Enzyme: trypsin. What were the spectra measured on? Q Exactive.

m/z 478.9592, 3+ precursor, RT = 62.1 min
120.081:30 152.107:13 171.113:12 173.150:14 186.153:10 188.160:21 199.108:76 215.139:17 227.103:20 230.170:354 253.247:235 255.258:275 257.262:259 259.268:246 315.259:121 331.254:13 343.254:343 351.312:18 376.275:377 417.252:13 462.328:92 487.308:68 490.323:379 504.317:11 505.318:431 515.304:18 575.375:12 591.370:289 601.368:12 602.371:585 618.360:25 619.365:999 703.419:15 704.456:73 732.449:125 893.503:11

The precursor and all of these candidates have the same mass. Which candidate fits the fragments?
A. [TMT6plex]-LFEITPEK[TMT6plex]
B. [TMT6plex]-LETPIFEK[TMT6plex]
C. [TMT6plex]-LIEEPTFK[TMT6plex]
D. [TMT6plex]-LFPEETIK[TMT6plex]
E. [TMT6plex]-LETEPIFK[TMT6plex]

A, i.e. [TMT6plex]-LFEITPEK[TMT6plex].

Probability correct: 99%
Interpreted peaks:
120.081: imm. F
171.113: internal TP-CO
199.108: internal TP
215.139: internal IT
227.103: internal PE
230.170: tag ion
315.259: a1
343.254: b1
376.275: y1
462.328: a2
487.308: y2-H2O
490.323: b2
505.318: y2
591.370: a3
602.371: y3
619.365: b3
703.419: y4
704.456: a4
732.449: b4